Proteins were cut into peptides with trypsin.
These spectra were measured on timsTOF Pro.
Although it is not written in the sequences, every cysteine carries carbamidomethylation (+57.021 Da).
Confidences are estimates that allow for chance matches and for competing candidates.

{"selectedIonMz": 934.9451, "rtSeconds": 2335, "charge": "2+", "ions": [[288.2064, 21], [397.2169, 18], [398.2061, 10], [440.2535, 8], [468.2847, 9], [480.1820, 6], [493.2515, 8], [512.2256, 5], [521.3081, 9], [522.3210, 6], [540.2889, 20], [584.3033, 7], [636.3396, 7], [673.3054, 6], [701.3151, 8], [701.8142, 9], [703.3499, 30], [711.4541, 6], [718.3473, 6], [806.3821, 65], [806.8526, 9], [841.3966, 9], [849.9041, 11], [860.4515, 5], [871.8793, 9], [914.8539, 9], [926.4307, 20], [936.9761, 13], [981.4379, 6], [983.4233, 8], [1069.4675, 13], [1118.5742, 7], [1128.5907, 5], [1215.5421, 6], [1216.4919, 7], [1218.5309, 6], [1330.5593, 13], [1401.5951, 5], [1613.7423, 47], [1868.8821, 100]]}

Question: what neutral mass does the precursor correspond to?
Taking the proton mass 1.00728 off the m/z and then multiplying by 2 gives 1867.876 Da.

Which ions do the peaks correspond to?
1868.8821 [p], 806.3821 [y13++], 703.3499 [y5], 288.2064 [y2], 540.2889 [y4], 926.4307 [p-NH3++], 1330.5593 [y10], 849.9041 [y14++], 468.2847 [b5], 521.3081 [b6-H2O], 701.8142 [y11++ isotope], 701.3151 [y11++], 636.3396 [b7-H2O], 981.4379 [y7], 1215.5421 [y9], 1401.5951 [y11]

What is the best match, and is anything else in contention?
1. AVSPLADFSYDYHDLR (confidence 0.99)

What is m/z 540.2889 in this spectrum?
m/z 540.2889 is assigned as y4, that is, the last 4 residues (HDLR), charge 1+.

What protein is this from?
Beta-lactamase family protein (CCNA_03183, A0A0H3CE61), residues 516 to 531.

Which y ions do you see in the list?
y2, y4, y5, y7, y9, y10, y11, y13 and y14.

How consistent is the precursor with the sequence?
The calculated m/z is 934.9443, so the error is +0.8 ppm.